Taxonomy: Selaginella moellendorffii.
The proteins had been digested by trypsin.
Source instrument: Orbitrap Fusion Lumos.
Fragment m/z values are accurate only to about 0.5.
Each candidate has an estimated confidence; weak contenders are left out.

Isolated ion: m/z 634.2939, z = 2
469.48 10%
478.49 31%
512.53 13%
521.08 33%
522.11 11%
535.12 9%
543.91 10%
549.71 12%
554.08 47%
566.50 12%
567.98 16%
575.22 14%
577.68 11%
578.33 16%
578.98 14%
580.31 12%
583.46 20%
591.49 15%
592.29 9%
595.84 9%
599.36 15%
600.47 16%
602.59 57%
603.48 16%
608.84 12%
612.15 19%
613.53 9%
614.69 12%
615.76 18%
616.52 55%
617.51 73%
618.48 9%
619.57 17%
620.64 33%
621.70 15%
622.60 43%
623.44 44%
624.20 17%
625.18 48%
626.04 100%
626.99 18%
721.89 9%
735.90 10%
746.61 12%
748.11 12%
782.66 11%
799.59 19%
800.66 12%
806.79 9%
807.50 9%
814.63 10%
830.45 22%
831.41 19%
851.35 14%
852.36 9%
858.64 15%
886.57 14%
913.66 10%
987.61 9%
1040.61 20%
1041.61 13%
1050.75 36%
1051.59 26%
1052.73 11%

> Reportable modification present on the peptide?
Yes. On the peptide: oxidation on M4.

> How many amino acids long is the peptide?
10 residues in total.

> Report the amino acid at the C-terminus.
Lysine (K).

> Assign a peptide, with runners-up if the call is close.
INFM(ox)FHEDAK (probable, 95%)

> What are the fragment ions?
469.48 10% none
478.49 31% none
512.53 13% none
521.08 33% y8++
522.11 11% none
535.12 9% none
543.91 10% none
549.71 12% none
554.08 47% none
566.50 12% none
567.98 16% none
575.22 14% none
577.68 11% none
578.33 16% none
578.98 14% none
580.31 12% none
583.46 20% none
591.49 15% none
592.29 9% none
595.84 9% none
599.36 15% y5
600.47 16% none
602.59 57% none
603.48 16% none
608.84 12% none
612.15 19% none
613.53 9% none
614.69 12% none
615.76 18% none
616.52 55% none
617.51 73% none
618.48 9% none
619.57 17% none
620.64 33% none
621.70 15% none
622.60 43% none
623.44 44% none
624.20 17% none
625.18 48% parent-H2O++
626.04 100% none
626.99 18% none
721.89 9% none
735.90 10% none
746.61 12% none
748.11 12% none
782.66 11% none
799.59 19% none
800.66 12% none
806.79 9% none
807.50 9% none
814.63 10% none
830.45 22% none
831.41 19% none
851.35 14% none
852.36 9% none
858.64 15% none
886.57 14% none
913.66 10% none
987.61 9% none
1040.61 20% y8
1041.61 13% y8 13C
1050.75 36% none
1051.59 26% none
1052.73 11% none

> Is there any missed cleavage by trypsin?
Missed cleavages: none.

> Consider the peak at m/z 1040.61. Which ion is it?
That's y8 at m/z 1040.61, in other words the last 8 residues (FMFHEDAK), charge 1+.

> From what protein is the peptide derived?
eIF-4F 25 kDa subunit (SELMODRAFT_119068, D8SJX5), residues 182 to 191 (shared; other genes: 1).

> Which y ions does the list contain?
y5 and y8.